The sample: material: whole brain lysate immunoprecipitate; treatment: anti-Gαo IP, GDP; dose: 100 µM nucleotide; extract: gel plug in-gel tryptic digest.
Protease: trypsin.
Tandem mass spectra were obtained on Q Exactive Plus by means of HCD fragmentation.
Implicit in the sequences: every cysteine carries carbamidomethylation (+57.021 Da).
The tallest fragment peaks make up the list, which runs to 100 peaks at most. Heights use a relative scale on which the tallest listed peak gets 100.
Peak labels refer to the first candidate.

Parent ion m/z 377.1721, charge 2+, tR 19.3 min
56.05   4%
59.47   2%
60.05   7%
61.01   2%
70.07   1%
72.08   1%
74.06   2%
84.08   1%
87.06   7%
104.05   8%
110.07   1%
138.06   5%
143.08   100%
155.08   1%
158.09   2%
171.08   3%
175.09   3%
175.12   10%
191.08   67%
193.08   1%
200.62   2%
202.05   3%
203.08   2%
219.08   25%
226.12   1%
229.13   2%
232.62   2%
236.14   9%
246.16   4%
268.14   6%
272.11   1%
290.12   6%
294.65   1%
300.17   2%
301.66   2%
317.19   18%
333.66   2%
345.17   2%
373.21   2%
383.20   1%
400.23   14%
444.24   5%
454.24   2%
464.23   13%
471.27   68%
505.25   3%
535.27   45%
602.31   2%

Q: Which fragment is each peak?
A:
  175.12 y1
  246.16 y2
  317.19 y3
  464.23 y4
  232.62 y4^2+
  535.27 y5
  268.14 y5^2+
  333.66 y6^2+
  219.08 b2
  290.12 b3
  158.09 y1-17
  229.13 y2-17
  300.17 y3-17
  400.23 y4-64
  200.62 y4-64^2+
  471.27 y5-64
  236.14 y5-64^2+
  602.31 y6-64
  301.66 y6-64^2+
  272.11 b3-18
  60.05 a1
  191.08 a2
  345.17 prec-64^2+
  143.08 internal-AA
  175.09 internal-MA-28
  203.08 internal-MA
  104.05 imm(M)

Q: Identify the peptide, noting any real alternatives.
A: SMAM[Oxidation]AAR (prob. 99%)

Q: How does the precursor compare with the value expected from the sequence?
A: The calculated m/z is 377.1727, so the error is -1.7 ppm.

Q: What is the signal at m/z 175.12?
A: At m/z 175.12 the ion is y1, which denotes the last residue (R), charge 1+.